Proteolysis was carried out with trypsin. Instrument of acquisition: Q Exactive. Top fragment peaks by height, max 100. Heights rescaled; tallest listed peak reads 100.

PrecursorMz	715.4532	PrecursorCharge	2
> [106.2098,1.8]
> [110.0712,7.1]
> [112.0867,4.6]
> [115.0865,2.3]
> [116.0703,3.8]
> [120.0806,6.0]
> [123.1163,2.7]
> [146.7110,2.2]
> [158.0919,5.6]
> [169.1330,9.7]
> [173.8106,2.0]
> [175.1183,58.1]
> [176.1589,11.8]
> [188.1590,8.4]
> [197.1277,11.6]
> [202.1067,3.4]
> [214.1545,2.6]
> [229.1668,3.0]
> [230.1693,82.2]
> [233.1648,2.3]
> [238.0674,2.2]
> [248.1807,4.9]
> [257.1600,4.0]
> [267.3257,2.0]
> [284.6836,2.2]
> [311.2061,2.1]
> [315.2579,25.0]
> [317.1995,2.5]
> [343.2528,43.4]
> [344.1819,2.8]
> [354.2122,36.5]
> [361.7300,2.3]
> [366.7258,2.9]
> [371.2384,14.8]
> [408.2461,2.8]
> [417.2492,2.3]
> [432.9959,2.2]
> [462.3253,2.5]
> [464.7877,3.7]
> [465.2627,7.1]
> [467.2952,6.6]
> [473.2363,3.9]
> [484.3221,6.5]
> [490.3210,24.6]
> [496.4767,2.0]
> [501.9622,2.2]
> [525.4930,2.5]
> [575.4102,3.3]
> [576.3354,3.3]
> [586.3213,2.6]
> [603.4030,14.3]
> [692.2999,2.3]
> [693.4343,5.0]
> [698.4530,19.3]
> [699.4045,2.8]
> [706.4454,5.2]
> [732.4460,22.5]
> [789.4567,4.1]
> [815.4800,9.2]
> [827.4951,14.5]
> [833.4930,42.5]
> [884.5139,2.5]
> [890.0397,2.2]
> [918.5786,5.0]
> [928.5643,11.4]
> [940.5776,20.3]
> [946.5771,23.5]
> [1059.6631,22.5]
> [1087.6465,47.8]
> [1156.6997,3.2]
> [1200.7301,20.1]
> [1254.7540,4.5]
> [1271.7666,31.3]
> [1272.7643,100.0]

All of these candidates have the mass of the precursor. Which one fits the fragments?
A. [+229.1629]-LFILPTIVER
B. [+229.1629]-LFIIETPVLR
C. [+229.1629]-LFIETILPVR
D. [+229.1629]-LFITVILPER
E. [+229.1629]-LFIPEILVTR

C
Count of matched b and y ions: 7 for A, 9 for B, 14 for C, 7 for D and 7 for E.

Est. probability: 99%
Marked peaks: 175.1183 is y1, 371.2384 is y3, 484.3221 is y4, 698.4530 is y6, 827.4951 is y7, 940.5776 is y8, 1087.6465 is y9, 343.2528 is b1, 490.3210 is b2, 603.4030 is b3, 732.4460 is b4, 833.4930 is b5, 946.5771 is b6, 1059.6631 is b7, 158.0919 is y1-NH3, 257.1600 is y2-NH3, 354.2122 is y3-NH3, 467.2952 is y4-NH3, 815.4800 is b5-H2O, 928.5643 is b6-H2O, 315.2579 is a1, 462.3253 is a2, 575.4102 is a3, 918.5786 is a6, 706.4454 is precursor-H2O 2+, 169.1330 is PV-CO internal, 197.1277 is PV internal, 344.1819 is IET internal, 112.0867 is immonium R-NH3, 120.0806 is immonium F, 230.1693 is cleaved tag